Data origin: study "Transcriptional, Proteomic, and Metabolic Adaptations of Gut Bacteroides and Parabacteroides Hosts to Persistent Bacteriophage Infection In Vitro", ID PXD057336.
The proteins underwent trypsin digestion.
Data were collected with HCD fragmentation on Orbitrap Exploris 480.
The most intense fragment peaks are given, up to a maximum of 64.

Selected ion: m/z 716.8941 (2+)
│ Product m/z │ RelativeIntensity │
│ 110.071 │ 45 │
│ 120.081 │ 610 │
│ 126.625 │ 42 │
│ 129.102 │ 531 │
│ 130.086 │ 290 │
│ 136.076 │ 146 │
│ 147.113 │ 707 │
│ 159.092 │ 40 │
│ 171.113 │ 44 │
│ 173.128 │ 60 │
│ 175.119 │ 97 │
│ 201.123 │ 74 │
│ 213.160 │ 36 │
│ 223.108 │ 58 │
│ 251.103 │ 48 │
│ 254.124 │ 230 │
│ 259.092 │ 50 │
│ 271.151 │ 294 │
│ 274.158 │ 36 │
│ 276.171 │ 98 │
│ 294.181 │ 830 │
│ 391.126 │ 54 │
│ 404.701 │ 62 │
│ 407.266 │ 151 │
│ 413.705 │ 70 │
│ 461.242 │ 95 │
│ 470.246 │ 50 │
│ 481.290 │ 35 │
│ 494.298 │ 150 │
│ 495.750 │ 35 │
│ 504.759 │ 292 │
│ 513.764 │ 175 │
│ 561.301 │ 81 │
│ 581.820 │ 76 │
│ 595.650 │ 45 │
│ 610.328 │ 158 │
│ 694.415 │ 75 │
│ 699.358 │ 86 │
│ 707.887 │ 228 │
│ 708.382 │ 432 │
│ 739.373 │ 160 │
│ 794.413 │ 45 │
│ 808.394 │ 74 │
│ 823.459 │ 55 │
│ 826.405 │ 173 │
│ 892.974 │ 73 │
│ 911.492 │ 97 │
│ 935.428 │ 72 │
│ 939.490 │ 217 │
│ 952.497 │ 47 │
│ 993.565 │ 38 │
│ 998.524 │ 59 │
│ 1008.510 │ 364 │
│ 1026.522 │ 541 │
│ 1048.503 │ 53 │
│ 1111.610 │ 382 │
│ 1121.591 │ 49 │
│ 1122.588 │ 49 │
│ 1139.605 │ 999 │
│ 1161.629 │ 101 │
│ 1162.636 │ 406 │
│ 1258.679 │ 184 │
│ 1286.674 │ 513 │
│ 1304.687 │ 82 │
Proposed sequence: NRPIEESLSLFK [high]
Molecular formula: C64H105N17O20
Theoretical neutral mass: 1431.7722 Da
Error: +1.0 ppm
Share of listed intensity explained: 89%
Bond coverage: 9 of 11
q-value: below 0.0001
Measured neutral mass: 1431.774 Da
Order not fixed by the main ion series: N1-R2, P3-I4
Ion assignments: [(1139.605, "b10"), (294.181, "y2"), (147.113, "y1"), (120.081, "imm. F"), (1026.522, "b9"), (129.102, "y1-H2O"), (1286.674, "b11"), (708.382, "p-NH3 2+"), (1162.636, "y10"), (1111.610, "a10"), (1008.510, "b9-H2O"), (271.151, "b2"), (504.759, "b9-H2O 2+"), (130.086, "y1-NH3"), (254.124, "b2-NH3"), (707.887, "p-H2O 2+"), (939.490, "b8"), (1258.679, "a11"), (513.764, "b9 2+"), (826.405, "b7"), (739.373, "b6"), (610.328, "b5"), (407.266, "y3"), (494.298, "y4"), (276.171, "y2-H2O"), (911.492, "a8"), (461.242, "b8-H2O 2+"), (561.301, "b10-H2O 2+"), (581.820, "y10 2+"), (694.415, "y6"), (808.394, "b7-H2O"), (201.123, "internal-SL"), (413.705, "b7 2+"), (404.701, "b7-H2O 2+"), (173.128, "internal-SL-CO"), (998.524, "a9"), (823.459, "y7"), (470.246, "b8 2+"), (259.092, "internal-EE"), (1122.588, "b10-NH3"), (1121.591, "b10-H2O"), (952.497, "y8"), (481.290, "b4")]